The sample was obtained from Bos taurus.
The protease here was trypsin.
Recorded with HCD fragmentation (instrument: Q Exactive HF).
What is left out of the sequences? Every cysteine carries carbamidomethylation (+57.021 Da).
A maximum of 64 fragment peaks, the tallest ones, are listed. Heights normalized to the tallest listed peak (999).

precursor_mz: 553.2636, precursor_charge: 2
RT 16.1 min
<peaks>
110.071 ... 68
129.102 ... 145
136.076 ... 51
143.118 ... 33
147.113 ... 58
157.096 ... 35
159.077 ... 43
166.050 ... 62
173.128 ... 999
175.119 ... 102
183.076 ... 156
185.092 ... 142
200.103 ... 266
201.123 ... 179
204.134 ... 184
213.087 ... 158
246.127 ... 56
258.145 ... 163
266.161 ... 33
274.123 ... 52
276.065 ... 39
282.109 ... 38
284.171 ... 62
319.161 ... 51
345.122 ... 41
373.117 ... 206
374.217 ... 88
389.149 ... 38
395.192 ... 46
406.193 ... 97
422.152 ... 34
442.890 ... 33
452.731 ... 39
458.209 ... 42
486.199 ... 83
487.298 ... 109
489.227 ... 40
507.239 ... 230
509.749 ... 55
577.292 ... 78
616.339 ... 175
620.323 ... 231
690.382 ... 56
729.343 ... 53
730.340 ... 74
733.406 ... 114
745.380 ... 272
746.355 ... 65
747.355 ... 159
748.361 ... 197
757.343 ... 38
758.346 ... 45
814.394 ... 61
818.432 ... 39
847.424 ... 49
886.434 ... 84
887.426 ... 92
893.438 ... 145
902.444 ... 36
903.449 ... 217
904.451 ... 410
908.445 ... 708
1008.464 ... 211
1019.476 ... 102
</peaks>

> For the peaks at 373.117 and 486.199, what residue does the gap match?
Observed 113.082, residue mass 113.084, matched to leucine or isoleucine (L/I).

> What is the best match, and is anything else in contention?
PDCIITSDGK
Conf.: 0.99

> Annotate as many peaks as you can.
620.323 [y6], 507.239 [y5], 1008.464 [y9], 373.117 [b3], 204.134 [y2], 213.087 [b2], 893.438 [y8], 129.102 [y1-H2O], 185.092 [a2], 733.406 [y7], 406.193 [y4], 486.199 [b4], 147.113 [y1], 319.161 [y3], 458.209 [a4], 345.122 [a3], 489.227 [y5-H2O], 389.149 [DCI internal]

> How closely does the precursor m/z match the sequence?
A theoretical m/z of 553.2633 puts the error at +0.5 ppm.

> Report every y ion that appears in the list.
y1, y2, y3, y4, y5, y6, y7, y8 and y9.

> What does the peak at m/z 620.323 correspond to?
Peak at m/z 620.323, assigned y6: the last 6 residues (ITSDGK), charge 1+.